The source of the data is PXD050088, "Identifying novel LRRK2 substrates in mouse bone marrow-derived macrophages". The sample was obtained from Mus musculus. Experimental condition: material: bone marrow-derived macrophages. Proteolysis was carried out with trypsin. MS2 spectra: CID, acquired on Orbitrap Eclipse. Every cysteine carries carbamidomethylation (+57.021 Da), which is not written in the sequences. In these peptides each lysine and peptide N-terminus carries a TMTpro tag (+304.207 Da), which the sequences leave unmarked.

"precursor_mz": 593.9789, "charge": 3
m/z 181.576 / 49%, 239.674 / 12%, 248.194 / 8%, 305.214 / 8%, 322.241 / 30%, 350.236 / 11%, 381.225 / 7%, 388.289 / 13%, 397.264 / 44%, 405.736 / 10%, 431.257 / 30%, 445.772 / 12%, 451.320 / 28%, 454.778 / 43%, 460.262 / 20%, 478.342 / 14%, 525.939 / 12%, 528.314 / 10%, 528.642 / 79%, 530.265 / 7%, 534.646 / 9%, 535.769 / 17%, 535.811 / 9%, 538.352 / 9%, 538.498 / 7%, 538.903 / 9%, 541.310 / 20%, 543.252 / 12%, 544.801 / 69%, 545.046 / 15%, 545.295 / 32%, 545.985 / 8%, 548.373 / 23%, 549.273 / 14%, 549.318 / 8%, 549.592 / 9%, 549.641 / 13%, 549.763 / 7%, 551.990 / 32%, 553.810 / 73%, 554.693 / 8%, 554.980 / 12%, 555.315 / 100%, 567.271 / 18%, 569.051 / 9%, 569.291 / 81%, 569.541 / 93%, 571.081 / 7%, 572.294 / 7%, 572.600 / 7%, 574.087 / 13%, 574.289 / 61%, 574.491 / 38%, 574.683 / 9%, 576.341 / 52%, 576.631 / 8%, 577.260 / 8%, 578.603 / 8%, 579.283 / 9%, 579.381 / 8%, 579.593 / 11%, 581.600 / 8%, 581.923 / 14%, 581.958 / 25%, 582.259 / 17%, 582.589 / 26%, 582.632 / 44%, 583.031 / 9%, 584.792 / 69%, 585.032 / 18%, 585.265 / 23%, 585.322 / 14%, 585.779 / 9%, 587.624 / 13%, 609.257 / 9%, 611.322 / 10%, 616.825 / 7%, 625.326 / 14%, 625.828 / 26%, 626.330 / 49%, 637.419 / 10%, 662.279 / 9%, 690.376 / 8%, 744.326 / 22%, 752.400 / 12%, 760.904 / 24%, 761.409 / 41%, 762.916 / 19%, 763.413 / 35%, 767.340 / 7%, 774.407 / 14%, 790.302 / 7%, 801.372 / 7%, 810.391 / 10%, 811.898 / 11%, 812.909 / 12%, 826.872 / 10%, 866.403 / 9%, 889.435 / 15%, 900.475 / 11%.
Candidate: RDS[Phospho]EDRVSK (prob. 90%)
Modified residues: phosphorylation on S3 | Precursor mass error: -1.4 ppm | Matched intensity: 15% | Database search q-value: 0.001 | From protein: Consortin (Cnst, Q8CBC4) | Position in protein: 520-528 | Residues the ladder does not order: R1-D2, S3-E4
Fragment ions: tag ion at 305.214, y4++ at 397.264, y5-H2O++ at 445.772, y1 at 451.320, y5++ at 454.778, y2 at 538.352, y7-H3PO4++ at 553.810, b2 at 576.341, y8-H3PO4++ at 611.322, y3 at 637.419, b4-H3PO4 at 774.407, b5-H3PO4 at 889.435